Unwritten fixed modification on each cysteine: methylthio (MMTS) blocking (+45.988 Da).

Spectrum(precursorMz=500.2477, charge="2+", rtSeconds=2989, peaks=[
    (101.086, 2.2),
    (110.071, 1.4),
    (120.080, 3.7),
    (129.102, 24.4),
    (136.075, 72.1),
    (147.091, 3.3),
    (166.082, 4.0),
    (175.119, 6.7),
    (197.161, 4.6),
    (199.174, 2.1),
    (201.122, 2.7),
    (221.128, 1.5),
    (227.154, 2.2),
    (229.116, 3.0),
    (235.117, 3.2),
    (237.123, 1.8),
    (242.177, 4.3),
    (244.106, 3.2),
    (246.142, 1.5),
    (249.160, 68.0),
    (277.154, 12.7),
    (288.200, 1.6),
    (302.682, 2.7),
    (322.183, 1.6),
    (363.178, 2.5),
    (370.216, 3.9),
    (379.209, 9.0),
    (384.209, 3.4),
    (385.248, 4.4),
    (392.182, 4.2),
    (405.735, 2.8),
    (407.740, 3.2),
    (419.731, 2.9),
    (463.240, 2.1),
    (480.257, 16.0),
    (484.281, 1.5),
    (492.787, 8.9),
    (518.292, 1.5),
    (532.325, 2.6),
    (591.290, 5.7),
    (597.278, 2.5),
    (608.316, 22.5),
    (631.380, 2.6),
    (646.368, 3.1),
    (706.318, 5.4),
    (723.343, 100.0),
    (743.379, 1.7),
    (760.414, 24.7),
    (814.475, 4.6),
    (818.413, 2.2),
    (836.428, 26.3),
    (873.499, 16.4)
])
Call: YLDQTGFR [99%]
Modifications: none | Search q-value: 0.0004 | Residues whose order the peaks leave open: G6-F7
Labelled peaks: 120.080 = immonium F; 136.075 = immonium Y; 175.119 = y1; 201.122 = int. LD-28; 229.116 = int. LD; 249.160 = a2; 277.154 = b2; 379.209 = y3; 392.182 = b3; 480.257 = y4; 591.290 = y5-17; 608.316 = y5; 706.318 = y6-17; 723.343 = y6; 818.413 = y7-18; 836.428 = y7

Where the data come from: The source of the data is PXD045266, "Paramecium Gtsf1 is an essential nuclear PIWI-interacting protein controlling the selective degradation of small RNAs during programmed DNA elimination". In terms of species, the sample is from Paramecium triaurelia. Recorded for this sample: strain: 51; material: whole cells; time: about 1.5 h before onset of autogamy; extract: anti-FLAG immunoprecipitation. The protease here was trypsin. The mass spectrometer was LTQ Orbitrap Elite.